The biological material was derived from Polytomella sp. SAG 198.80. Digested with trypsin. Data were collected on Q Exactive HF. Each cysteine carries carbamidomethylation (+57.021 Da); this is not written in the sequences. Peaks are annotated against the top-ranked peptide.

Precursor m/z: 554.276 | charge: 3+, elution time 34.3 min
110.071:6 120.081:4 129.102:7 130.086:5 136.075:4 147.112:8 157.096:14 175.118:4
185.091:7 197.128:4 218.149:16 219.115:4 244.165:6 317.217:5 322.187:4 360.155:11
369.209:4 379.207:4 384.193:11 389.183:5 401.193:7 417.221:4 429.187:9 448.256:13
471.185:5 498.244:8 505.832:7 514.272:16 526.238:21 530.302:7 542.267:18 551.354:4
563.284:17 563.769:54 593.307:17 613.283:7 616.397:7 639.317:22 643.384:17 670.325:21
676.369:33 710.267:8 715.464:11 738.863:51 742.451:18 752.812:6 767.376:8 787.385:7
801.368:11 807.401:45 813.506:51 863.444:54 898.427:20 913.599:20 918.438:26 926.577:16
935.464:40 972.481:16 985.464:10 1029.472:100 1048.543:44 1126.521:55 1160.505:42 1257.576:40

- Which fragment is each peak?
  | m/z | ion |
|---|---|
| 147.112 | y1 |
| 218.149 | y2 |
| 317.217 | y3 |
| 448.256 | y4 |
| 563.284 | y5 |
| 676.369 | y6 |
| 807.401 | y7 |
| 935.464 | y8 |
| 1048.543 | y9 |
| 593.307 | y10++ |
| 738.863 | y13++ |
| 787.385 | y14++ |
| 185.091 | b2 |
| 985.464 | b9 |
| 129.102 | y1-H2O |
| 130.086 | y1-NH3 |
| 918.438 | y8-NH3 |
| 157.096 | a2 |
| 322.187 | internal-AHL |
| 360.155 | internal-MLD |
| 379.207 | internal-HLQ |
| 389.183 | internal-PGYA |
| 429.187 | internal-GYAH |
| 526.238 | internal-PGYAH |
| 110.071 | imm(H) |
| 136.075 | imm(Y) |

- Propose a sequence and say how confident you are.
  SPGYAHLQMLDMVAK [0.99]

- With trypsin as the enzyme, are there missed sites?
  Zero.